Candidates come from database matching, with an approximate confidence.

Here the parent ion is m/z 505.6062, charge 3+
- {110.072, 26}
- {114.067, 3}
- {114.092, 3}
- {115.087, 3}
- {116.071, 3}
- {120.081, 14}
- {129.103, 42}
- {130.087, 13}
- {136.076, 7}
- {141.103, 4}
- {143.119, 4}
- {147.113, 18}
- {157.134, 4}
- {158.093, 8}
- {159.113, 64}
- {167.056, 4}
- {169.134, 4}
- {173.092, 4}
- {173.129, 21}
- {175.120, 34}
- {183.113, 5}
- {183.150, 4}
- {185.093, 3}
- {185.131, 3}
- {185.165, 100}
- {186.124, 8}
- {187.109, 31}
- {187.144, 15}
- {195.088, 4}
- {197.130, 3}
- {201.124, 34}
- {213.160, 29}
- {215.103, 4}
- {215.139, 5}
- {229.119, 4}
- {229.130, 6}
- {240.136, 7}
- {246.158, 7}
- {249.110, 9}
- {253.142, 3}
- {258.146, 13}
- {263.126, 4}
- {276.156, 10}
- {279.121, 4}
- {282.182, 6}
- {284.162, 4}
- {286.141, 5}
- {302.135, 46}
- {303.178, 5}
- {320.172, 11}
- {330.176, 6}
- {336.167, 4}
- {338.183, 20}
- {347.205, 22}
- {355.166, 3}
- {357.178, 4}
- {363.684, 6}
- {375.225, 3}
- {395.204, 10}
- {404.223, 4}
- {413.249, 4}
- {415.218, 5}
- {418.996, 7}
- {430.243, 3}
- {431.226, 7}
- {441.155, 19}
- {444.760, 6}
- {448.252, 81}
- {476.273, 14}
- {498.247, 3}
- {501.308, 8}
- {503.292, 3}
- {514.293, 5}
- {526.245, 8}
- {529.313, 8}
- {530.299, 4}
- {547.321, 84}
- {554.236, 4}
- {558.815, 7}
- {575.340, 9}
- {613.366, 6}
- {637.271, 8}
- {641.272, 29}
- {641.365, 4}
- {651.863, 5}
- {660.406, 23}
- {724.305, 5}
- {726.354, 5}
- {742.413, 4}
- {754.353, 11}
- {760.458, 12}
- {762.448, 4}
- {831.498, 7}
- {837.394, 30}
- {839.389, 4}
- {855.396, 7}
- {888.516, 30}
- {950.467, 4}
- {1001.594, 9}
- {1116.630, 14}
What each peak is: {"y1+ +R": 175.120, "y2+ +A": 246.158, "y3+ +T": 347.205, "y4+ +T": 448.252, "y5+ +V": 547.321, "y6+ +I": 660.406, "b2+ +SI": 201.124, "b3+ +H": 338.183, "b4+ +G": 395.204, "b5+ +M": 526.245, "b6+ +D": 641.272, "b7+ +I": 754.353, "y1-NH3+": 158.093, "y2-NH3+": 229.130, "y3-NH3+": 330.176, "y4-H2O+": 430.243, "y4-NH3+": 431.226, "y5-H2O+": 529.313, "y5-NH3+": 530.299, "b2-H2O+": 183.113, "b3-H2O+": 320.172, "b8-H2O+": 837.394, "a2+": 173.129, "a5+": 498.247, "int. TA": 173.092, "int. IV-CO": 185.165, "int. IT-CO": 187.144, "int. HG": 195.088, "int. IT-H2O": 197.130, "int. IV": 213.160, "int. IT": 215.139, "int. DI": 229.119, "int. HGMD": 441.155, "Imm-H": 110.072}
Matches: {"SIHGMDITIVTTAR": "99%"}
Modified residues: none
Molecular formula: C64H111N19O21S
Calculated mass: 1513.7923 Da
Backbone bonds with an ion: 12 of 13
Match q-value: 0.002
Observed mass: 1513.797 Da
Peptide ends: one end was not made by the enzyme
Residues whose order the peaks leave open: S1-I2

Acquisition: The sample analysed here came from Nitrospira moscoviensis. Sample conditions: strain: M-1; genome: NZ_CP011801.1; material: cells; medium: NOB mineral salts medium with nitrite; setting: membrane bioreactor, steady state; extract: membrane protein fraction (DDM solubilised). Proteins were subjected to digestion with trypsin. Acquisition was done on Q Exactive.